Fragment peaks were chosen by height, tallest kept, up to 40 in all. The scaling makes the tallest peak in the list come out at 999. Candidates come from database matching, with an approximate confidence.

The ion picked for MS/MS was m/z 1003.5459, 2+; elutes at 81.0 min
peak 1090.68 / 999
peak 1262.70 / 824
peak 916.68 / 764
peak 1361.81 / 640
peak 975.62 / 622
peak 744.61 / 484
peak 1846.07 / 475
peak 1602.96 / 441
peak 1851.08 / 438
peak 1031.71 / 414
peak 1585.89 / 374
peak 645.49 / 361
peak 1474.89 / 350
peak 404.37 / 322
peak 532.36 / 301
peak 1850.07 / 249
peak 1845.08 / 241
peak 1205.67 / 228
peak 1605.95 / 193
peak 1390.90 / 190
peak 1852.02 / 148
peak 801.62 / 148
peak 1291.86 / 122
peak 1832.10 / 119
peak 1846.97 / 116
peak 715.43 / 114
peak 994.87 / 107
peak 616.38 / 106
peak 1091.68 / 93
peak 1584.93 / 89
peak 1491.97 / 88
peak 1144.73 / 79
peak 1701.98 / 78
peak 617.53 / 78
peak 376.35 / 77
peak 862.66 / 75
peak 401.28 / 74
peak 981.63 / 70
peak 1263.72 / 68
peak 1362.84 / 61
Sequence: [TMTpro]-VQIVGDDLFVTNPER
Posterior probability: 65%
Lower-ranked matches: [TMTpro]-VQLVGDDLFVTNPER [30%]
Neutral mass: 2005.077 Da
Ion assignments (best match):
peak 1090.68 / 999 y9
peak 1262.70 / 824 y11
peak 916.68 / 764 b6
peak 1361.81 / 640 y12
peak 975.62 / 622 y8
peak 744.61 / 484 b4
peak 1846.07 / 475 n/a
peak 1602.96 / 441 y14
peak 1851.08 / 438 n/a
peak 1031.71 / 414 b7
peak 1585.89 / 374 y14-17
peak 645.49 / 361 b3
peak 1474.89 / 350 y13
peak 404.37 / 322 b1
peak 532.36 / 301 b2
peak 1850.07 / 249 n/a
peak 1845.08 / 241 n/a
peak 1205.67 / 228 y10
peak 1605.95 / 193 b12
peak 1390.90 / 190 b10
peak 1852.02 / 148 n/a
peak 801.62 / 148 b5
peak 1291.86 / 122 b9
peak 1832.10 / 119 b14
peak 1846.97 / 116 n/a
peak 715.43 / 114 y6
peak 994.87 / 107 prec-18^2
peak 616.38 / 106 y5
peak 1091.68 / 93 y9 13C
peak 1584.93 / 89 y14-18
peak 1491.97 / 88 b11
peak 1144.73 / 79 b8
peak 1701.98 / 78 n/a
peak 617.53 / 78 n/a
peak 376.35 / 77 a1
peak 862.66 / 75 y7
peak 401.28 / 74 y3
peak 981.63 / 70 n/a
peak 1263.72 / 68 y11 13C
peak 1362.84 / 61 y12 13C

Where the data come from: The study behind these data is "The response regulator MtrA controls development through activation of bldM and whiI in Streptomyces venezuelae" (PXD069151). Taxonomy: Streptomyces venezuelae. Recorded for this sample: strain: NRRL B-65442; material: mycelium from agar colonies; time: 5 days; mixed channels: wild type and mtrA deletion, each on MYM agar and R2YE agar; genome: NZ_CP018074.1. Proteins were cut into peptides with trypsin. MS instrument: Orbitrap Eclipse | fragmentation: CID. Low-resolution MS/MS; allow 0.5 m/z on fragment masses.